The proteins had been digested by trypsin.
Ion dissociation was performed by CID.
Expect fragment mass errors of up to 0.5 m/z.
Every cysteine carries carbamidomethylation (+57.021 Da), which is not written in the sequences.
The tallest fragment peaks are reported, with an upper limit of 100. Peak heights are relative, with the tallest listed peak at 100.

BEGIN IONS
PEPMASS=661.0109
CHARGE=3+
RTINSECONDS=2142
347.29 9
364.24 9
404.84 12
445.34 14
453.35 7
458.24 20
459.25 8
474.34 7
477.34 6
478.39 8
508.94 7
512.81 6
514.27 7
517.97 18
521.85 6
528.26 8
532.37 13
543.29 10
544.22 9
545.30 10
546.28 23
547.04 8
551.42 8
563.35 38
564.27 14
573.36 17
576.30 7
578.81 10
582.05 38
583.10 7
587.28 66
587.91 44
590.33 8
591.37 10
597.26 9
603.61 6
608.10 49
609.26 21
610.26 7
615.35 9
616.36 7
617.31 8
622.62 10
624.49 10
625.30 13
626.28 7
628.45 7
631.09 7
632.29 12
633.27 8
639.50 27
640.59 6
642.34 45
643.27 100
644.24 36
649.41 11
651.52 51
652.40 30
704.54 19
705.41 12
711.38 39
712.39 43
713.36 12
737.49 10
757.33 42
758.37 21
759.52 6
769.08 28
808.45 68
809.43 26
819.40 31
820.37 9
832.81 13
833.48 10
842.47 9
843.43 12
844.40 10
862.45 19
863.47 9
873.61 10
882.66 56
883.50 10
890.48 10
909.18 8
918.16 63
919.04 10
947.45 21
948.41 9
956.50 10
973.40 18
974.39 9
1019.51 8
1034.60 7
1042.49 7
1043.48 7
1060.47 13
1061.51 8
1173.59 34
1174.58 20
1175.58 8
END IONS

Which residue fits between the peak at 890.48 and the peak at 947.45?
The peaks are 56.97 apart, matching glycine (G) with residue mass 57.02.

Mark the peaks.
{"404.84": "b8 2+", "445.34": "y4", "453.35": "b9 2+", "474.34": "y9 2+", "508.94": "b10-H2O 2+", "517.97": "b10 2+", "546.28": "b11 2+", "551.42": "b5", "573.36": "y5", "582.05": "b12 2+", "587.28": "y11 2+", "639.50": "b13 2+", "737.49": "b7", "769.08": "b15 2+", "808.45": "b8", "809.43": "b8 M+1", "819.40": "y7", "820.37": "y7 M+1", "832.81": "b16 2+", "882.66": "b17 2+", "890.48": "y8", "918.16": "b18 2+", "947.45": "y9", "948.41": "y9 M+1", "1034.60": "b10", "1173.59": "y11", "1174.58": "y11 M+1"}

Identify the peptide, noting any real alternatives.
RPLLAADAPEGADMQQVAK, secure, 99%

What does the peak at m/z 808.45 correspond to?
mz=808.45; ion=b8; description=the first 8 residues (RPLLAADA), charge 1+

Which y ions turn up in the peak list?
y4, y5, y7, y8, y9 and y11.